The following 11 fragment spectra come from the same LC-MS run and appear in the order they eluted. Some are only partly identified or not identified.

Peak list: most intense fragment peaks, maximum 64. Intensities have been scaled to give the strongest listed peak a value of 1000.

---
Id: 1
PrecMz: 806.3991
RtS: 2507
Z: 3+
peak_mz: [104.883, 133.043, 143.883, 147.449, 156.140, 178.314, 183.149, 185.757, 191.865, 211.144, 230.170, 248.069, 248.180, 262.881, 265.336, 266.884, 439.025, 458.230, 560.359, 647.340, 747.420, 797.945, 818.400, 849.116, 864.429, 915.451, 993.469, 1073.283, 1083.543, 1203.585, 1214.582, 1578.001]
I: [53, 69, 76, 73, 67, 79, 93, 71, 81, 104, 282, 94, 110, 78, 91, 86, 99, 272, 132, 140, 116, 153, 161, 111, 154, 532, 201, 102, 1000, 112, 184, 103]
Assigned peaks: 1083.543 -> y10 | 915.451 -> y8 | 230.170 -> whole tag | 458.230 -> y8(2+) | 993.469 -> b6 | 1214.582 -> y11 | 818.400 -> y7 | 864.429 -> b5 | 647.340 -> int. C[Carbamidomethyl]K[TMT6plex]E | 211.144 -> int. PI | 248.069 -> b2 | 183.149 -> int. PI-28 | 133.043 -> a1
Candidate: C[Carbamidomethyl]SVC[Carbamidomethyl]K[TMT6plex]EPIMPAPGQEETVR
Confidence: 0.90
Share of listed intensity explained: 65%
Bond coverage: 7 of 18
From protein: LIM zinc-binding domain-containing protein (LPP, A0ABI8AAJ6)
Species: Felis catus
Observed mass: 2416.175 Da

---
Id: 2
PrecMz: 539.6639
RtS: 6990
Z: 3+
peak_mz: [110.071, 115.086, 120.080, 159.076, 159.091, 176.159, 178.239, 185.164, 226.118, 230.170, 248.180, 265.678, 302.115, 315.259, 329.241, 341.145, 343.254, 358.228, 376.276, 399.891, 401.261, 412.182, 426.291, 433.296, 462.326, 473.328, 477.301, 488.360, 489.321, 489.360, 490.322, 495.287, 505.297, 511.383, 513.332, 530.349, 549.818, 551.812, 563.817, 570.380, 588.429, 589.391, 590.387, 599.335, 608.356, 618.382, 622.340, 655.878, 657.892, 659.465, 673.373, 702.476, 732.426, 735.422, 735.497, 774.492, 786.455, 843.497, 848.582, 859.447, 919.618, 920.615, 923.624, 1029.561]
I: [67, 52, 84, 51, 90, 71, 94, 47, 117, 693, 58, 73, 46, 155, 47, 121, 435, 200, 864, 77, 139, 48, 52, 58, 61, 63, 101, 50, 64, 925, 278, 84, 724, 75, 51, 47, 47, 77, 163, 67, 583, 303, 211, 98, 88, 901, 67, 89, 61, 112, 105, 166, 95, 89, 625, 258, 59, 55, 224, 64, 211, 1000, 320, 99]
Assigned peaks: 489.360 -> y2 | 618.382 -> b3 | 376.276 -> y1 | 505.297 -> b2 | 230.170 -> whole tag | 588.429 -> y3 | 774.492 -> y5 | 590.387 -> a3 | 358.228 -> b1 | 341.145 -> int. PQN[Deamidated] | 226.118 -> int. PQ | 659.465 -> y4 | 477.301 -> a2 | 1029.561 -> b7 | 120.080 -> immonium F | 843.497 -> b5 | 412.182 -> int. PQN[Deamidated]A
Candidate: [TMT6plex]-QFLPQN[Deamidated]AVLK[TMT6plex]
Confidence: 0.99
Share of listed intensity explained: 49%
Bond coverage: 8 of 9
From protein: Lipase A, lysosomal acid type (LIPA, A0ABI7WC50)
Species: Felis catus
Observed mass: 1615.970 Da

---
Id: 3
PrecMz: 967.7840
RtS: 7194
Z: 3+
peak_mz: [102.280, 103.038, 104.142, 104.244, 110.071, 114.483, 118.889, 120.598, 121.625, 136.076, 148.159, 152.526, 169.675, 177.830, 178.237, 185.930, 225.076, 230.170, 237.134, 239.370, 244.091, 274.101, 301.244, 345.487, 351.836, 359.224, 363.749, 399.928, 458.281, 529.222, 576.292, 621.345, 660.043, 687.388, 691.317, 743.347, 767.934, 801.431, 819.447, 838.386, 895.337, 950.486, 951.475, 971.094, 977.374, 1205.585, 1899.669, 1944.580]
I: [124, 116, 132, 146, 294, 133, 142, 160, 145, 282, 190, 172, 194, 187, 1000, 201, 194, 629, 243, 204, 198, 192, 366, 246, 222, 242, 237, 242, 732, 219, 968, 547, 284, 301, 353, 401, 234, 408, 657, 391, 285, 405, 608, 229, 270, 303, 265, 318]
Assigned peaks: 576.292 -> y4 | 458.281 -> b2 | 819.447 -> b5 | 230.170 -> whole tag | 951.475 -> y7 | 621.345 -> b3 | 801.431 -> b5-18 | 950.486 -> b6 | 743.347 -> y12(2+) | 838.386 -> y6 | 301.244 -> a1 | 691.317 -> y5 | 110.071 -> immonium H | 136.076 -> immonium Y | 244.091 -> int. EN
Candidate: [TMT6plex]-VEYPTMYSTDPENGHLFN[Deamidated]C[Carbamidomethyl]IQR
Confidence: 0.90
Share of listed intensity explained: 48%
Bond coverage: 9 of 21
From protein: Microsomal glutathione S-transferase 3 (MGST3, A0ABI7W1S3)
Species: Felis catus
Observed mass: 2900.330 Da

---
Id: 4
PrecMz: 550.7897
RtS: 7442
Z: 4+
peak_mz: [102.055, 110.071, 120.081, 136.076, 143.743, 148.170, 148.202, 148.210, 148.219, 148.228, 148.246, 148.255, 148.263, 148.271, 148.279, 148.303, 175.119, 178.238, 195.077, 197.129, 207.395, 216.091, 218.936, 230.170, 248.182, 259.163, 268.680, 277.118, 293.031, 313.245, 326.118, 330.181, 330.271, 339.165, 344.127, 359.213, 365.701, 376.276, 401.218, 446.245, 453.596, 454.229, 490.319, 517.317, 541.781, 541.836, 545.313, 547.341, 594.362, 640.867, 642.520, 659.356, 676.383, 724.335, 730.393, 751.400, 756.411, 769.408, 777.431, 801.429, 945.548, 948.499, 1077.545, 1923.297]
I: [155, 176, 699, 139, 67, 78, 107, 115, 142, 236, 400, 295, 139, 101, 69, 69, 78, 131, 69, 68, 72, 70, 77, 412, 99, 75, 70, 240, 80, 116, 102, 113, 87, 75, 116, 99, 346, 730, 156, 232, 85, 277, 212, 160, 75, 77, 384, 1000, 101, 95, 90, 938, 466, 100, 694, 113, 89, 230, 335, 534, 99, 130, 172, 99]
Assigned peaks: 547.341 -> y3 | 659.356 -> b4 | 376.276 -> y1 | 120.081 -> immonium F | 730.393 -> b5 | 801.429 -> b6 | 676.383 -> y4 | 230.170 -> whole tag | 545.313 -> b3 | 777.431 -> y5 | 277.118 -> int. FE | 446.245 -> b2 | 490.319 -> y2 | 1077.545 -> b8 | 517.317 -> a3 | 102.055 -> immonium E | 948.499 -> b7 | 330.181 -> y4-17(2+) | 359.213 -> b1
Candidate: [TMT6plex]-ESVNAAFEMTLTEGNK[TMT6plex] selected as M+1
Confidence: 0.99
Share of listed intensity explained: 58%
Bond coverage: 13 of 15
From protein: Enoyl-CoA hydratase, mitochondrial (A0ABI7X9J1)
Species: Felis catus
Observed mass: 2199.130 Da (M+1 peak)

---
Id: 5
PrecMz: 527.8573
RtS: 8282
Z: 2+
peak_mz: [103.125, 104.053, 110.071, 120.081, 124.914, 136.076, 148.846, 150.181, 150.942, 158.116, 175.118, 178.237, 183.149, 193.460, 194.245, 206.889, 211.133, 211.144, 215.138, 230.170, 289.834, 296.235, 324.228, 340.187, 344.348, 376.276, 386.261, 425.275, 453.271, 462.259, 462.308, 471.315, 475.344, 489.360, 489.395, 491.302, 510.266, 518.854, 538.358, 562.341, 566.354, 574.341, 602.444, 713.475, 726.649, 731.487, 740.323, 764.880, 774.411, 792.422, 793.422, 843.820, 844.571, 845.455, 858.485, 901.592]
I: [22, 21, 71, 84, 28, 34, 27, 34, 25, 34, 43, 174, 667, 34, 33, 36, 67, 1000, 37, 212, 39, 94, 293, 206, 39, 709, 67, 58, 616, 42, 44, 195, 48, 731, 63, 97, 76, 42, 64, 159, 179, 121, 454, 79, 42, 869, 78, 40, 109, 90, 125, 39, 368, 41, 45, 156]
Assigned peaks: 211.144 -> b2 | 489.360 -> y2 | 376.276 -> y1 | 183.149 -> a2 | 453.271 -> b4 | 602.444 -> y3 | 844.571 -> y5 | 230.170 -> whole tag | 340.187 -> b3 | 471.315 -> y6(2+) | 566.354 -> b5 | 538.358 -> a5 | 425.275 -> a4 | 462.308 -> y6-18(2+) | 518.854 -> precursor-18(2+)
Candidate: LPELLLK[TMT6plex]
Confidence: 0.98
Share of listed intensity explained: 60%
Bond coverage: 6 of 6
From protein: Acetyl-CoA carboxylase 1 (ACACA, A0ABI8ACI9)
Species: Felis catus
Observed mass: 1053.700 Da

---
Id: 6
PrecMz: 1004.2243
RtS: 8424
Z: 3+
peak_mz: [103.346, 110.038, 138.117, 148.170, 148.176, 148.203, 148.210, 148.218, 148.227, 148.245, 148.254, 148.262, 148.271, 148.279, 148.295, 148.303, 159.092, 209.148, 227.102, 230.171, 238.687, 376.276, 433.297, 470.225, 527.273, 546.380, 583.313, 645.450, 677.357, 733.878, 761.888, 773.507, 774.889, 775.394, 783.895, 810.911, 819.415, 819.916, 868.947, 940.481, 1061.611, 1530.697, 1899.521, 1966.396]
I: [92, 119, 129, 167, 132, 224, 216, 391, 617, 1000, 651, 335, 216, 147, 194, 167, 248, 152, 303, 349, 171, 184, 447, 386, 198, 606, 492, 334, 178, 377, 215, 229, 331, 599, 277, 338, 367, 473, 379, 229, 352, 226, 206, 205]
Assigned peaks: 546.380 -> y3 | 775.394 -> b11-18(2+)+i | 583.313 -> b8(2+) | 819.916 -> b12(2+)+i | 433.297 -> y2 | 470.225 -> b6(2+) | 868.947 -> b13(2+) | 819.415 -> b12(2+) | 1061.611 -> y9 | 230.171 -> whole tag | 645.450 -> y4 | 774.889 -> b11-18(2+) | 783.895 -> b11(2+) | 159.092 -> immonium W | 773.507 -> y6 | 376.276 -> y1
Candidate: [TMT6plex]-DREHGDILWNTAVVISNSGAVLGK[TMT6plex] selected as M+1
Confidence: 0.90
Share of listed intensity explained: 44%
Bond coverage: 11 of 23
From protein: CN hydrolase domain-containing protein (UPB1, A0ABI8A9B9)
Species: Felis catus
Observed mass: 3009.651 Da (M+1 peak)

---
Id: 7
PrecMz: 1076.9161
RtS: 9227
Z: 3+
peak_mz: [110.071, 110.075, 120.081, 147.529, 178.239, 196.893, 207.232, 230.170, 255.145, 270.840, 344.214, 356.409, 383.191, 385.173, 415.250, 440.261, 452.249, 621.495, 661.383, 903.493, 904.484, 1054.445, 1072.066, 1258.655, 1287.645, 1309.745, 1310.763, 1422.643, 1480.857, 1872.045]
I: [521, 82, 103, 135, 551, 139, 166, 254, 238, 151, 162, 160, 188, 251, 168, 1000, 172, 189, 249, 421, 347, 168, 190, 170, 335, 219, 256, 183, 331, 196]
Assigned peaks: 110.071 -> immonium H | 903.493 -> b6 | 1287.645 -> b10 | 230.170 -> whole tag | 385.173 -> int. PTAD | 661.383 -> b4 | 1309.745 -> y11 | 383.191 -> int. PN[Deamidated]GL | 415.250 -> b2 | 344.214 -> b1 | 120.081 -> immonium F
Candidate: [TMT6plex]-NAFVNQPTADLHPN[Deamidated]GLPSSYTIILLFR
Confidence: 0.35
Lower-ranked matches: [TMT6plex]-NAFVNQPTADLHPNGLPSSYTIILLFR selected as M+1 (confidence 0.25)
The 1 Da shift has two readings: isotope or deamidation.
Observed mass: 3227.726 Da

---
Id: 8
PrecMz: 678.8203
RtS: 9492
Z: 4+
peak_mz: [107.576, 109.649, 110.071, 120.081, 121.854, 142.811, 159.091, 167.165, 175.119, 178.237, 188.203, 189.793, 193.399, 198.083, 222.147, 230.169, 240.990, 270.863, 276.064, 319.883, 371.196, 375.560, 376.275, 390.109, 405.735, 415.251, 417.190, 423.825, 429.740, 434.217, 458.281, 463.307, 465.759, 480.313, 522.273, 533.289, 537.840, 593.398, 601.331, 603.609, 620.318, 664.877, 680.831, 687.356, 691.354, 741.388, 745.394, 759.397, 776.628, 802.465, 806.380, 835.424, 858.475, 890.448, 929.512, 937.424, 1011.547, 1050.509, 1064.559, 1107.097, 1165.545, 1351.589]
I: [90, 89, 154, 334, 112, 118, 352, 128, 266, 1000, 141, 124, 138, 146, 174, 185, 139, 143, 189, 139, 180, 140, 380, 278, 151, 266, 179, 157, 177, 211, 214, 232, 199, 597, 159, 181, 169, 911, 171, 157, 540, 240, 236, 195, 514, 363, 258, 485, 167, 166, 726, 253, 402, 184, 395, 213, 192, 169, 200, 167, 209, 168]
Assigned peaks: 806.380 -> y7 | 620.318 -> y5 | 691.354 -> y6 | 759.397 -> b5 | 858.475 -> b6 | 741.388 -> b5-18 | 159.091 -> immonium W | 390.109 -> int. C[Carbamidomethyl]DN | 175.119 -> y1 | 415.251 -> b2 | 937.424 -> y8 | 434.217 -> y3 | 1165.545 -> y10 | 230.169 -> whole tag | 533.289 -> y4 | 417.190 -> y3-17 | 601.331 -> b3 | 1050.509 -> y9
Candidate: [TMT6plex]-GQWGTVC[Carbamidomethyl]DNLWDLMDASVVC[Carbamidomethyl]R selected as M+1
Confidence: 0.99
Share of listed intensity explained: 36%
Bond coverage: 13 of 20
From protein: Galectin-3-binding protein (LGALS3BP, A0ABI7Y9R3)
Species: Felis catus
Observed mass: 2711.252 Da (M+1 peak)

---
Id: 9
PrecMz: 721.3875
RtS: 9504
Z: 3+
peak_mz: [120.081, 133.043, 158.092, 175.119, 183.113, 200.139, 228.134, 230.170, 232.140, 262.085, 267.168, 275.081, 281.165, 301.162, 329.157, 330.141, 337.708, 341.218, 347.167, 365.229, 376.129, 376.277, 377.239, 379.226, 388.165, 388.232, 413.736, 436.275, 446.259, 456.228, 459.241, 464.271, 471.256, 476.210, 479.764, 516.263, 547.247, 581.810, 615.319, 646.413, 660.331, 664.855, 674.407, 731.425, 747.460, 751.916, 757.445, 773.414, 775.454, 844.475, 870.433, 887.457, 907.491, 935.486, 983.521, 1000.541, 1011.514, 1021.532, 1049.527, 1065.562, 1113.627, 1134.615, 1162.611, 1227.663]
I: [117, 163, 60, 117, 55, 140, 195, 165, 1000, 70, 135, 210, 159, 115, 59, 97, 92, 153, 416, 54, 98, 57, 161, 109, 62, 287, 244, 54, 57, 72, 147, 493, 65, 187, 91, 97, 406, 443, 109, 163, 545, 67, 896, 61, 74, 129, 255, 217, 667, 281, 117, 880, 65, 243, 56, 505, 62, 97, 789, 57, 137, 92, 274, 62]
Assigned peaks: 232.140 -> y2 | 674.407 -> b4 | 887.457 -> y8 | 1049.527 -> b7 | 775.454 -> b5 | 660.331 -> y6 | 1000.541 -> y9 | 464.271 -> b2 | 347.167 -> y3 | 547.247 -> y5 | 1162.611 -> b8 | 757.445 -> b5-18 | 935.486 -> b6 | 773.414 -> y7 | 275.081 -> int. C[Carbamidomethyl]N | 228.134 -> int. NL | 476.210 -> y4 | 230.170 -> whole tag | 133.043 -> immonium C(cam) | 646.413 -> a4 | 377.239 -> b1 | 341.218 -> int. NLI | 200.139 -> int. NL-28 | 1113.627 -> y10 | 175.119 -> y1 | 870.433 -> y8-17 | 120.081 -> immonium F | 376.129 -> int. TC[Carbamidomethyl]N | 1021.532 -> a7 | 330.141 -> y3-17 | 1134.615 -> a8 | 747.460 -> a5 | 262.085 -> int. TC[Carbamidomethyl] | 907.491 -> a6 | 1227.663 -> y11 | 388.165 -> int. C[Carbamidomethyl]NL | 158.092 -> y1-17 | 329.157 -> y3-18 | 446.259 -> b2-18 | 983.521 -> y9-17 | 436.275 -> a2
Candidate: [TMT6plex]-FSPLTC[Carbamidomethyl]NLINLLAEN[Deamidated]GR
Confidence: 0.99
Share of listed intensity explained: 78%
Bond coverage: 15 of 16
From protein: ATP synthase peripheral stalk subunit OSCP, mitochondrial (ATP5PO, A0ABI7YNG7)
Species: Felis catus
Observed mass: 2161.141 Da

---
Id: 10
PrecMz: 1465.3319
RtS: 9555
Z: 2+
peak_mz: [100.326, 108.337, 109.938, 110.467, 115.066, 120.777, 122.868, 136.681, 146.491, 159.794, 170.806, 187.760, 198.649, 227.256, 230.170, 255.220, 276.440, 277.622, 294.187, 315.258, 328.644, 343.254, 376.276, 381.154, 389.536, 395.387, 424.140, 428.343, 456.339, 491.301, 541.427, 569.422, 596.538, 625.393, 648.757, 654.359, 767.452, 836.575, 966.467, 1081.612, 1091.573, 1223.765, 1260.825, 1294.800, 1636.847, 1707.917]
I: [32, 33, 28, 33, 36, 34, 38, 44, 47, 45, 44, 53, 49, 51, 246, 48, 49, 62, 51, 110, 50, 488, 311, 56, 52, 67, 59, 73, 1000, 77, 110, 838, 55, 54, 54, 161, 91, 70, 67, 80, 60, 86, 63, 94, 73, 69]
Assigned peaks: 456.339 -> b2 | 569.422 -> b3 | 343.254 -> b1 | 376.276 -> y1 | 230.170 -> whole tag | 654.359 -> y3 | 315.258 -> a1 | 541.427 -> a3 | 767.452 -> y4 | 491.301 -> y2 | 428.343 -> a2 | 836.575 -> b6
Candidate: [TMT6plex]-ILIPGISEAVAPVTEEELALYDK[TMT6plex] selected as M+1
Confidence: 0.90
Share of listed intensity explained: 66%
Bond coverage: 8 of 22
From protein: Cytosolic non-specific dipeptidase (CNDP2, A0ABI7X4T6)
Species: Felis catus
Observed mass: 2928.649 Da (M+1 peak)

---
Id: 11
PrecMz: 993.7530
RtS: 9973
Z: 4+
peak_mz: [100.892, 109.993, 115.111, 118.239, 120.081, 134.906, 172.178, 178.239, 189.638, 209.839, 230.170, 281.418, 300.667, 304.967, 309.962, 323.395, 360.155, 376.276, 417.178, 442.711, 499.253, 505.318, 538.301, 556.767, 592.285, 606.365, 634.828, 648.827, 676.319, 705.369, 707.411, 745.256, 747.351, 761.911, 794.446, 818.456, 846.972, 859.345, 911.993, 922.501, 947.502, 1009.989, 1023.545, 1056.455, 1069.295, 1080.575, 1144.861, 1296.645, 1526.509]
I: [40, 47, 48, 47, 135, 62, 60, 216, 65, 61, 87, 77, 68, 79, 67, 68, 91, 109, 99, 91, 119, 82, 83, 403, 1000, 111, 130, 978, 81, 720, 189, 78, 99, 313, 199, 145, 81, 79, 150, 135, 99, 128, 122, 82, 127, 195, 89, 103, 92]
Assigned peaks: 592.285 -> b9(2+) | 648.827 -> b10(2+) | 705.369 -> b11(2+) | 556.767 -> b8(2+) | 761.911 -> b12(2+) | 794.446 -> y5 | 1080.575 -> y8 | 707.411 -> y4 | 818.456 -> b13(2+) | 922.501 -> y6 | 120.081 -> immonium F | 1023.545 -> y7 | 499.253 -> b7(2+) | 606.365 -> y3 | 376.276 -> y1 | 1296.645 -> b10 | 747.351 -> b5 | 417.178 -> int. GPFD | 360.155 -> int. PFD | 442.711 -> b6(2+) | 230.170 -> whole tag | 505.318 -> y2 | 676.319 -> b4
Candidate: [TMT6plex]-AMEDAHLDAILILGEAFASEGPFDFGTQSTTEK[TMT6plex] selected as M+2
Confidence: 0.99
Share of listed intensity explained: 72%
Bond coverage: 18 of 32
From protein: Atypical kinase COQ8A, mitochondrial (COQ8A, A0ABI7WZK6)
Species: Felis catus
Observed mass: 3970.983 Da (M+2 peak)

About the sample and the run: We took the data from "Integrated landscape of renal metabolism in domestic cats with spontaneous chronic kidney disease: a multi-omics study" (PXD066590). Taxon: Felis catus. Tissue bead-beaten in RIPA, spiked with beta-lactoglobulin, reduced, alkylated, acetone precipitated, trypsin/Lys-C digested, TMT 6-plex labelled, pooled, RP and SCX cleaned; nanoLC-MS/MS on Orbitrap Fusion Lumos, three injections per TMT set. Recorded for this sample: material: kidney medulla. The peptides come from proteins digested with trypsin. Acquired on Orbitrap Fusion Lumos.